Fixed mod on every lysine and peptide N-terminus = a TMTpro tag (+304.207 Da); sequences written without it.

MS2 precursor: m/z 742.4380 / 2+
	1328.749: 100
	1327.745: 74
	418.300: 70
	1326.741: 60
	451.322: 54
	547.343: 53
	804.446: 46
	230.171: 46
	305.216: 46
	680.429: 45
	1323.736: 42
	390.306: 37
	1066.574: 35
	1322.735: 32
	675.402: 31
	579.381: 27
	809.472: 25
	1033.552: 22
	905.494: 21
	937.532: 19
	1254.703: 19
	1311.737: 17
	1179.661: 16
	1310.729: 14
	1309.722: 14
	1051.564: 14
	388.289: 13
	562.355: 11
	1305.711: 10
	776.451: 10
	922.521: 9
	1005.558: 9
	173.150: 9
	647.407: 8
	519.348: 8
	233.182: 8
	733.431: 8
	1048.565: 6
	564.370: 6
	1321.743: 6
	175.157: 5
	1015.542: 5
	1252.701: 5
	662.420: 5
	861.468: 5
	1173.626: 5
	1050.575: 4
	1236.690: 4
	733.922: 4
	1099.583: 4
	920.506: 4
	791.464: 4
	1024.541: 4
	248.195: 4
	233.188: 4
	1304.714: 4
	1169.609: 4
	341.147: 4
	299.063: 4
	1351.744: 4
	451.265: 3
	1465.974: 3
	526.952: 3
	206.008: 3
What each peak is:
451.32  y1 +K
579.38  y2 +Q
680.43  y3 +T
809.47  y4 +E
937.53  y5 +Q
1066.57  y6 +E
418.30  b1 +I
547.34  b2 +E
675.40  b3 +Q
804.45  b4 +E
905.49  b5 +T
1033.55  b6 +Q
562.36  y2-NH3
662.42  y3-H2O
791.46  y4-H2O
920.51  y5-NH3
1048.57  y6-H2O
1015.54  b6-H2O
390.31  a1
519.35  a2
647.41  a3
776.45  a4
1005.56  a6
733.43  precursor-H2O²⁺
733.92  precursor-NH3²⁺
305.22  tag ion
Candidate: IEQETQK, 99%
Mods: only the fixed ones; Calculated mass: 1482.8539 Da; Precursor mass error: +5.1 ppm; Backbone bonds with an ion: 6 of 6; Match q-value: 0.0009; Organism: Mus musculus

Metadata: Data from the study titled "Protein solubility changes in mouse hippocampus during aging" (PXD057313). Sample organism: Mus musculus. The protease used was trypsin. Which instrument and fragmentation? Orbitrap Exploris 480 and HCD.